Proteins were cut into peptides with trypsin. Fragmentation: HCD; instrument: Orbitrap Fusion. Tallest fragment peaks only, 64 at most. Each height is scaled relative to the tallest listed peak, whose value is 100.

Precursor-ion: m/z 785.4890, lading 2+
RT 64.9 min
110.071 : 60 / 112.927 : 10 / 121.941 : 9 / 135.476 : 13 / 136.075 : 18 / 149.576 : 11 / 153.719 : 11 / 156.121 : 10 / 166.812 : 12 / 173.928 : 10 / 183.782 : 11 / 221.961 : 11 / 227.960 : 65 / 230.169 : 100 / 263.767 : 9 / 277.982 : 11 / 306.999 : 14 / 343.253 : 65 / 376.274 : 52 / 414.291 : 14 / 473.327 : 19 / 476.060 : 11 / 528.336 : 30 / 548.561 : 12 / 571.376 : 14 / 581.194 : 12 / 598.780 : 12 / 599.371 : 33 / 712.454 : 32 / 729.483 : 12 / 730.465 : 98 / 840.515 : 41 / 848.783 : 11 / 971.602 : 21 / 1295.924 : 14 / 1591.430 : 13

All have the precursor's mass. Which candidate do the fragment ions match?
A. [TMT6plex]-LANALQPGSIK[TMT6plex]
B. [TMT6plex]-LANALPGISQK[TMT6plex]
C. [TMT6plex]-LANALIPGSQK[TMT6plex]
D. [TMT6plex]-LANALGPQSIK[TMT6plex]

(A)
Looking at matched b and y ions, we get 9 for A, 7 for B, 7 for C and 7 for D.

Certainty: 99%
Assignments: 376.274 y1 | 730.465 y5 | 971.602 y7 | 343.253 b1 | 414.291 b2 | 528.336 b3 | 599.371 b4 | 712.454 b5 | 840.515 b6 | 571.376 a4 | 230.169 intact tag